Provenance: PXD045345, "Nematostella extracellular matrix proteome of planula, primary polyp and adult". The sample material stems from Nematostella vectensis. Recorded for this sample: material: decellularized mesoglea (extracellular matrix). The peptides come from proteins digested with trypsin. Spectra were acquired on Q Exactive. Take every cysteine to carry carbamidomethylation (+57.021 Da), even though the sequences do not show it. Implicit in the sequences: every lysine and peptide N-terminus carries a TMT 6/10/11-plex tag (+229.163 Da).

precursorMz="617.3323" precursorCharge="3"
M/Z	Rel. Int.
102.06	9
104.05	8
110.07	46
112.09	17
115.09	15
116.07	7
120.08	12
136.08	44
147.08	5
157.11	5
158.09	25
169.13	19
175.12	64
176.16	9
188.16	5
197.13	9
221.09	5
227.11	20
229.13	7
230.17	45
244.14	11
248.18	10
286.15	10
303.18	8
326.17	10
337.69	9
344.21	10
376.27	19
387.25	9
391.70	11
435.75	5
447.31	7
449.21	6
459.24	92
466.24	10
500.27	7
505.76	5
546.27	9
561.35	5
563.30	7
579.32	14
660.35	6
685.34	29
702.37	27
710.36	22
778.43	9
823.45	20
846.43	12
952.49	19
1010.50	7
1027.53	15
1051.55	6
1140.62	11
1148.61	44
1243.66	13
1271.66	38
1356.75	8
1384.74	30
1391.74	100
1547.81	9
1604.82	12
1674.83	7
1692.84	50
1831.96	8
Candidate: NDSRPVELMLYGAR
Probability: 99%
Mods: only the fixed ones; Calculated monoisotopic mass: 1848.9719 Da; Observed mass: 1848.975 Da; Order taken from the database: none
Peak identities: 175.12 = y1; 303.18 = y3; 466.24 = y4; 579.32 = y5; 710.36 = y6; 823.45 = y7; 952.49 = y8; 1051.55 = y9; 1148.61 = y10; 1391.74 = y12; 344.21 = b1; 459.24 = b2; 546.27 = b3; 702.37 = b4; 1027.53 = b7; 1140.62 = b8; 1271.66 = b9; 1384.74 = b10; 1547.81 = b11; 1604.82 = b12; 157.11 = y1-H2O; 158.09 = y1-NH3; 229.13 = y2-NH3; 286.15 = y3-NH3; 449.21 = y4-NH3; 685.34 = b4-NH3; 391.70 = b5-NH3^2; 1010.50 = b7-NH3; 505.76 = b7-NH3^2; 1243.66 = a9; 1356.75 = a10; 169.13 = internal-PV-CO; 197.13 = internal-PV; 221.09 = internal-YG; 244.14 = internal-SR; 326.17 = internal-PVE; 102.06 = immonium E; 104.05 = immonium M; 112.09 = immonium R-NH3; 136.08 = immonium Y; 230.17 = tag ion